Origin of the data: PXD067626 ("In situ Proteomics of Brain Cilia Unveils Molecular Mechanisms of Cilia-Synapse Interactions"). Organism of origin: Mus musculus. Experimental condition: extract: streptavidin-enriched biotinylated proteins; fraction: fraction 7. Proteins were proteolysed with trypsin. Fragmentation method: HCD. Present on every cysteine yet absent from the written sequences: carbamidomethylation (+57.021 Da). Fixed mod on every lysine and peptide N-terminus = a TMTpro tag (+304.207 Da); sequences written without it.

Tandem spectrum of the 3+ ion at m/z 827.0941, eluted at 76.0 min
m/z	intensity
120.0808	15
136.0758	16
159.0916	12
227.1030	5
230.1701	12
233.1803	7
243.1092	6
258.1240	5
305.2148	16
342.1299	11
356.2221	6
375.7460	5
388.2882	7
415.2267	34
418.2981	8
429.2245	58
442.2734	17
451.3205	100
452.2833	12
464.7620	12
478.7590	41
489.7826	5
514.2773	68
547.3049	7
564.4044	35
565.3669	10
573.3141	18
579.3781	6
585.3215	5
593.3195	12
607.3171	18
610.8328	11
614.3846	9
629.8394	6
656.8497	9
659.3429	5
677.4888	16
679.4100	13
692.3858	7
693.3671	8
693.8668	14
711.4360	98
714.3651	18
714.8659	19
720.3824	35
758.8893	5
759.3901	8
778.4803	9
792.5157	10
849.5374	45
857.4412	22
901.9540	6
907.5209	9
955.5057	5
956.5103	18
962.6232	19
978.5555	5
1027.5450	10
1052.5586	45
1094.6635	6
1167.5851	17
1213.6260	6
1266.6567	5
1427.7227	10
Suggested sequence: HMFHVAWVDPEDPYK
Match probability: 99%
Modified residues: only the fixed ones | Molecular formula: C104[13C]14H169N23[15N]4O29S | Monoisotopic mass: 2478.2651 Da | Explained intensity: 66% | Species: Mus musculus
Peak labels:
120.0808	15	imm. F
136.0758	16	imm. Y
159.0916	12	imm. W
227.1030	5	int PE
230.1701	12	n/a
233.1803	7	n/a
243.1092	6	n/a
258.1240	5	int AW
305.2148	16	cleaved tag
342.1299	11	int DPE
356.2221	6	y3²⁺
375.7460	5	n/a
388.2882	7	n/a
415.2267	34	n/a
418.2981	8	n/a
429.2245	58	b4²⁺
442.2734	17	b1
451.3205	100	y1
452.2833	12	n/a
464.7620	12	n/a
478.7590	41	b5²⁺
489.7826	5	n/a
514.2773	68	b6²⁺
547.3049	7	n/a
564.4044	35	n/a
565.3669	10	n/a
573.3141	18	b2
579.3781	6	n/a
585.3215	5	n/a
593.3195	12	n/a
607.3171	18	b7²⁺
610.8328	11	n/a
614.3846	9	y2
629.8394	6	n/a
656.8497	9	b8²⁺
659.3429	5	n/a
677.4888	16	n/a
679.4100	13	n/a
692.3858	7	a3
693.3671	8	n/a
693.8668	14	n/a
711.4360	98	y3
714.3651	18	b9²⁺
714.8659	19	b9²⁺ iso1
720.3824	35	b3
758.8893	5	n/a
759.3901	8	n/a
778.4803	9	n/a
792.5157	10	n/a
849.5374	45	n/a
857.4412	22	b4
901.9540	6	n/a
907.5209	9	n/a
955.5057	5	y5
956.5103	18	b5
962.6232	19	n/a
978.5555	5	n/a
1027.5450	10	b6
1052.5586	45	y6
1094.6635	6	n/a
1167.5851	17	y7
1213.6260	6	b7
1266.6567	5	y8
1427.7227	10	b9